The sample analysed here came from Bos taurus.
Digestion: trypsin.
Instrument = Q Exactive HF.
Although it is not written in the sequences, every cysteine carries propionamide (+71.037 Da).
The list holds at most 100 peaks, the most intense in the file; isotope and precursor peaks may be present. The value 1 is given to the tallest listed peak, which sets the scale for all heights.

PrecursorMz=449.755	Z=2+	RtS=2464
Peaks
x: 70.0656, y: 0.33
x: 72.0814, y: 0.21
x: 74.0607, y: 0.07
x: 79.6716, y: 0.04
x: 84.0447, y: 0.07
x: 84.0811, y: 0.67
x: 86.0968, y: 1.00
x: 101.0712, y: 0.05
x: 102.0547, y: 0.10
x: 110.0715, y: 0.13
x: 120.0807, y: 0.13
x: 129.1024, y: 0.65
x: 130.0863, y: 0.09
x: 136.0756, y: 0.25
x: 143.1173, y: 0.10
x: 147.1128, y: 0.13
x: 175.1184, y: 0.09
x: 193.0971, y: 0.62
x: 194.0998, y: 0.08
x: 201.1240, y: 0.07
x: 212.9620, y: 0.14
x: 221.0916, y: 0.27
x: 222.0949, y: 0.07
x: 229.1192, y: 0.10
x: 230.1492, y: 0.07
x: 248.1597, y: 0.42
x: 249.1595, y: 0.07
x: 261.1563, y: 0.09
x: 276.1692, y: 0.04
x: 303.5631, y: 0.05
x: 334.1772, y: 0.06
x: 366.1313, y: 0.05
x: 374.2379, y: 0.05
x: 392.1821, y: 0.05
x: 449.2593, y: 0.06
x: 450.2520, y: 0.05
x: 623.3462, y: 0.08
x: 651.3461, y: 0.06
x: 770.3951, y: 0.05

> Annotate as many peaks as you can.
86.0968 L/I immonium, 84.0811 K-NH3 immonium, 129.1024 y1-H2O, 248.1597 y2, 120.0807 F immonium, 147.1128 y1, 130.0863 y1-NH3, 623.3462 y5, 230.1492 y2-H2O, 74.0607 T immonium, 651.3461 b5, 770.3951 y6, 276.1692 b2

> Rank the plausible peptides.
{"KFLFDTK": 0.99}

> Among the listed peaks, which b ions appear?
b2 and b5.

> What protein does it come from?
Carnosine dipeptidase 1 (CNDP1, F1MWP9), residues 328 to 334.

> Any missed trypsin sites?
Missed cleavage count: 1; located after K1.